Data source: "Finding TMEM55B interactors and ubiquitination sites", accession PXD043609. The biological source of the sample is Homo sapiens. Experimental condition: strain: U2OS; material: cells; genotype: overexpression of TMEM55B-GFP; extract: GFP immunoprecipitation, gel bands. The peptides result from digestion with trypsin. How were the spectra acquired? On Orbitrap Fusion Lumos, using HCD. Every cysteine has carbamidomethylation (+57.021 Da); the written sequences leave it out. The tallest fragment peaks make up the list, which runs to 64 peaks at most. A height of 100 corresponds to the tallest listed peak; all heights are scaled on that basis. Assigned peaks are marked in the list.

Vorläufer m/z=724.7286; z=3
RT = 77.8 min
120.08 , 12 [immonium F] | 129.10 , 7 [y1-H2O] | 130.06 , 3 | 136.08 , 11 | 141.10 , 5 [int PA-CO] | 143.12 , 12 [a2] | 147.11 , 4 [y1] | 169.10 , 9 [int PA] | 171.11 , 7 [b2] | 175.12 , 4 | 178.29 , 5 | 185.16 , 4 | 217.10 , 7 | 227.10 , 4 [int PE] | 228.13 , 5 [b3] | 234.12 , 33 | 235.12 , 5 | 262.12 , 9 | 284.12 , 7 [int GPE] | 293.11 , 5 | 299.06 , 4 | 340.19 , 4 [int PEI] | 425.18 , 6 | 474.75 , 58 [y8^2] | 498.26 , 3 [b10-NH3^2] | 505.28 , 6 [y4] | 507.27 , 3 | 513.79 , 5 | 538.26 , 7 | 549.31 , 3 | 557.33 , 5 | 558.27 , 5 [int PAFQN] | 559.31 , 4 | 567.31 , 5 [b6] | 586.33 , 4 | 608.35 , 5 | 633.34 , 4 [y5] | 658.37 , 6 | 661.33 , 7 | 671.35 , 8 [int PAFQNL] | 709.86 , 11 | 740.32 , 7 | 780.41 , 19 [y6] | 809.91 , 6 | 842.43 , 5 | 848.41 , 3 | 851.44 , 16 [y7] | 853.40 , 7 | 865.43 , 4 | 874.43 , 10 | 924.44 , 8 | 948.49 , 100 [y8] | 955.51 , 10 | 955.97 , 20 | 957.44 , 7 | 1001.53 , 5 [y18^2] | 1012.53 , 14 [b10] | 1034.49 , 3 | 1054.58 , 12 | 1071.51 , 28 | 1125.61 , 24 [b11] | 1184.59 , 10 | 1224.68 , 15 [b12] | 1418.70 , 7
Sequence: AVGPEITKTDLVPAFQNLMK
Confidence in the match: 0.99
Competing matches: n/a
Calculated monoisotopic mass: 2171.1660 Da
Precursor error: -0.9 ppm
Matched intensity: 54%
Taxon: Homo sapiens
Order taken from the database: A1-V2, P4-I6, T7-D10, N17-M19